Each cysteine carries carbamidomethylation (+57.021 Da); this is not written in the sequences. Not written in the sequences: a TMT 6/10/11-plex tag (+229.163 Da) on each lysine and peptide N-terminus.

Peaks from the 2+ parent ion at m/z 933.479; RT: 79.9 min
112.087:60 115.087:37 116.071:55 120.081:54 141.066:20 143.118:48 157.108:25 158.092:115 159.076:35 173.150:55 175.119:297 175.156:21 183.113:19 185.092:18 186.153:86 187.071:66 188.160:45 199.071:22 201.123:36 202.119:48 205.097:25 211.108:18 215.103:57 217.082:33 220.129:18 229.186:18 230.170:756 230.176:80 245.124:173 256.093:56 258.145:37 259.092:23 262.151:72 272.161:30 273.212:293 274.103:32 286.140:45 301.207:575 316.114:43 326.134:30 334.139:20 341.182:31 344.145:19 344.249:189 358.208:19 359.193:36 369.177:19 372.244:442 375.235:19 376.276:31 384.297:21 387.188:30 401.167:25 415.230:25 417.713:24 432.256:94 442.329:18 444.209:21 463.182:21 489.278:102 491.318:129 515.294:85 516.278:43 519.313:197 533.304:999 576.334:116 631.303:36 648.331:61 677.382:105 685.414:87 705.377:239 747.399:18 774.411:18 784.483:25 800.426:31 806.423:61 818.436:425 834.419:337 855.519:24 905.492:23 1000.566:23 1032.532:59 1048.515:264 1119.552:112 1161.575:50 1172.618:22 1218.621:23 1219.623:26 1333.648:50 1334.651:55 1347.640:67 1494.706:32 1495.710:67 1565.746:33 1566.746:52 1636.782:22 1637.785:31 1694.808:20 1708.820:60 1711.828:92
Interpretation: AAFGEEVDAVDTGISR
Est. probability: 0.99
Modified residues: only the fixed ones | Calculated monoisotopic mass: 1864.9370 Da | Matched intensity: 85% | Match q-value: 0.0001 | Protein: DNA fragmentation factor subunit alpha (DFFA, O00273) | Protein positions: 214-229 | Taxon: Homo sapiens | Precursor neutral mass: 1864.943 Da
Identified fragments:
Imm-R-NH3	112.087
Imm-F	120.081
int(TG-H2O)	141.066
y1-H2O	157.108
y1-NH3	158.092
int(TG)	159.076
y1	175.119
int(IS-H2O)	183.113
int(GE)	187.071
int(DT-H2O)	199.071
int(IS)	201.123
int(FG)	205.097
int(VD)	215.103
int(DT)	217.082
tag ion	230.170
y2-NH3	245.124
int(DTG-H2O)	256.093
int(GIS)	258.145
int(EE)	259.092
y2	262.151
int(TGI)	272.161
a1	273.212
int(DTG)	274.103
int(VDA)	286.140
b1	301.207
int(GEE)	316.114
int(EVD-H2O)	326.134
int(FGE)	334.139
int(EVD)	344.145
a2	344.249
y3-NH3	358.208
int(TGIS)	359.193
b2	372.244
y3	375.235
int(AVDT)	387.188
int(DAVD)	401.167
y4-NH3	415.230
y4	432.256
int(FGEE)	463.182
a3	491.318
y5-H2O	515.294
y5-NH3	516.278
b3	519.313
y5	533.304
b4	576.334
y6-NH3	631.303
y6	648.331
a5	677.382
b5	705.377
y7	747.399
y8-H2O	800.426
a6	806.423
y8	818.436
b6	834.419
y10	1032.532
b8	1048.515
b9	1119.552
y11	1161.575
b10	1218.621
b10 13C	1219.623
b11	1333.648
b11 13C	1334.651
y13	1347.640
y14	1494.706
y15	1565.746
y15 13C	1566.746

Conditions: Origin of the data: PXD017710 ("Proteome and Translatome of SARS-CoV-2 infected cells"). This sample is of Homo sapiens origin. Conditions of this sample: run type: fraction series; material: cells; fraction: 1. Enzyme: trypsin. The fragmentation method was HCD, and the measurements were made on Q Exactive HF.